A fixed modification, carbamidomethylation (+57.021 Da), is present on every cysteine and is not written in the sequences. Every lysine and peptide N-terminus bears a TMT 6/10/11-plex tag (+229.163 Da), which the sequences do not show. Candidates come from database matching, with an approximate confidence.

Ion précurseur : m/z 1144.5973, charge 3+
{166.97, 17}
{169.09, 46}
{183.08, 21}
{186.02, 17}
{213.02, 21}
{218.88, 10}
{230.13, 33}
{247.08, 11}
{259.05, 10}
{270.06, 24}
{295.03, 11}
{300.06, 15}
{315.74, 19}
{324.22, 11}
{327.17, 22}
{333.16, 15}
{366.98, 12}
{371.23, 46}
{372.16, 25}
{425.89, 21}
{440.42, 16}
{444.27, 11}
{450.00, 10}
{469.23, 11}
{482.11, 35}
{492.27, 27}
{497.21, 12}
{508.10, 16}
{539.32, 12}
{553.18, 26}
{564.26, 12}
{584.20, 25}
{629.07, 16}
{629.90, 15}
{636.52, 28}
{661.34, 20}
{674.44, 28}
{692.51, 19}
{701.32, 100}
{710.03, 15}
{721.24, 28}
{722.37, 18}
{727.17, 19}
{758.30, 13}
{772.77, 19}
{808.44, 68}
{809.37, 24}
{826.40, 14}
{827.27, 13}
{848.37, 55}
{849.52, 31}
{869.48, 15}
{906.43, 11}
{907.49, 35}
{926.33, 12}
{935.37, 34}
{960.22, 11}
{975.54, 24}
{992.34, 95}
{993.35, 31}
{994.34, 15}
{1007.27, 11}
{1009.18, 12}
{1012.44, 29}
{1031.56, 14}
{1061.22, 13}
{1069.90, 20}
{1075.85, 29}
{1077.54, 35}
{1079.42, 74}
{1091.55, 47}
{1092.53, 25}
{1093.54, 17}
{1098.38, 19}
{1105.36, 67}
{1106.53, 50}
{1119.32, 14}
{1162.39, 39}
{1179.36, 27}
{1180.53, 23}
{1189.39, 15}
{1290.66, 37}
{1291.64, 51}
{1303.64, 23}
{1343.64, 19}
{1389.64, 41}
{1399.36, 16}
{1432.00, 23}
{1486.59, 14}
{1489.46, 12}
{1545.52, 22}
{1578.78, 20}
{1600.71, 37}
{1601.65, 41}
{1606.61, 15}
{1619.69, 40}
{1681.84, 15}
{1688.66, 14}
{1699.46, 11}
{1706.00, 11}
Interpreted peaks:
m/z 186.02: y3 2+
m/z 259.05: a1
m/z 371.23: y3
m/z 553.18: y5-H3PO4
m/z 584.20: b4-H2O
m/z 701.32: b5
m/z 721.24: y7-H3PO4
m/z 808.44: y8-H3PO4
m/z 809.37: y8-H3PO4 13C
m/z 848.37: b6
m/z 849.52: b6 13C
m/z 906.43: y8
m/z 935.37: b7
m/z 992.34: b8
m/z 993.35: b8 13C
m/z 1091.55: y11-H3PO4
m/z 1105.36: b9
m/z 1106.53: b9 13C
m/z 1162.39: b10
m/z 1189.39: y11
m/z 1290.66: b11
m/z 1486.59: y14
m/z 1601.65: y15
Best hit: GLTTVFSGIGQPAFQPDSPLPSVSPALS(ph)PVR
Estimated probability: 0.95
Calculated monoisotopic mass: 3430.7741 Da | Precursor mass error: -1.2 ppm | Share of listed intensity explained: 37% | Backbone bonds with an ion: 12 of 30 | Measured neutral mass: 3430.770 Da | Residues the ladder does not order: G1-V5, P12-P16, S18-L20, P21-V23, S24-S28, P29-R31

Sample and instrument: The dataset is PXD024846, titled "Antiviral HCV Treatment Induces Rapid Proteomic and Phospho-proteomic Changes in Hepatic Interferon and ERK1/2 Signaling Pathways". The sample was sourced from Homo sapiens. Sample details: material: liver biopsy; clinical group: chronic hepatitis C virus infection; treatment: before and after direct-acting antiviral therapy mixed in TMT plex. The mass spectrometer used for acquisition was Orbitrap Fusion. The fragment scans are low resolution (about ±0.5 m/z).